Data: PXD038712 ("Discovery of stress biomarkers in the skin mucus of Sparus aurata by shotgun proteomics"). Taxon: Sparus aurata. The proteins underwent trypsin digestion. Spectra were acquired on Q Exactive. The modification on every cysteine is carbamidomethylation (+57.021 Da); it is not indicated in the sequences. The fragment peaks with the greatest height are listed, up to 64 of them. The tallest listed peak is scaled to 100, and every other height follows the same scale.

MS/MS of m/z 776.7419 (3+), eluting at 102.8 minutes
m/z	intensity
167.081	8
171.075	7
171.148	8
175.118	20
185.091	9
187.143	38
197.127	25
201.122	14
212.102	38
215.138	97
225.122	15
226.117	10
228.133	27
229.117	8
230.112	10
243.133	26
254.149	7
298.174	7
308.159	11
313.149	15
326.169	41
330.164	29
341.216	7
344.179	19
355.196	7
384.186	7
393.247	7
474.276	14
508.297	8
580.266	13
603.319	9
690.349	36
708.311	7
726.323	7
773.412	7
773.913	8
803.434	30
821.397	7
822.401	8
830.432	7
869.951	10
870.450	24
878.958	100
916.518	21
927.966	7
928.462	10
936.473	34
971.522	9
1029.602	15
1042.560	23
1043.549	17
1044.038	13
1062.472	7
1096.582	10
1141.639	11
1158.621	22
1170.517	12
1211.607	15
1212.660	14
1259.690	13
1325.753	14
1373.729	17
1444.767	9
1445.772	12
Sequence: EITLDPNTANTQ(deam)LLLSEGNRK
Estimated confidence: likely, 75%
Lower-ranked matches: EITLDPNTAN(deam)TQLLLSEGNRK (unlikely, 20%)
Precursor neutral mass: 2327.204 Da
Fragment annotation (first sequence):
167.081	8	?
171.075	7	?
171.148	8	?
175.118	20	?
185.091	9	?
187.143	38	?
197.127	25	?
201.122	14	internal-LS
212.102	38	internal-PN
215.138	97	a2
225.122	15	b2-H2O
226.117	10	?
228.133	27	?
229.117	8	internal-LD
230.112	10	?
243.133	26	b2
254.149	7	?
298.174	7	?
308.159	11	?
313.149	15	internal-PNT
326.169	41	b3-H2O
330.164	29	internal-TLD
341.216	7	?
344.179	19	b3
355.196	7	?
384.186	7	internal-PNTA
393.247	7	?
474.276	14	y4
508.297	8	?
580.266	13	?
603.319	9	y5
690.349	36	y6
708.311	7	?
726.323	7	?
773.412	7	y14++
773.913	8	y14++ iso1
803.434	30	y7
821.397	7	?
822.401	8	?
830.432	7	y15++
869.951	10	y16-H2O++
870.450	24	y16-NH3++
878.958	100	y16++
916.518	21	y8
927.966	7	y17-NH3++
928.462	10	y17-NH3++ iso1
936.473	34	y17++
971.522	9	?
1029.602	15	y9
1042.560	23	?
1043.549	17	?
1044.038	13	?
1062.472	7	?
1096.582	10	?
1141.639	11	?
1158.621	22	?
1170.517	12	?
1211.607	15	?
1212.660	14	?
1259.690	13	y11
1325.753	14	?
1373.729	17	y12
1444.767	9	y13
1445.772	12	y13 iso1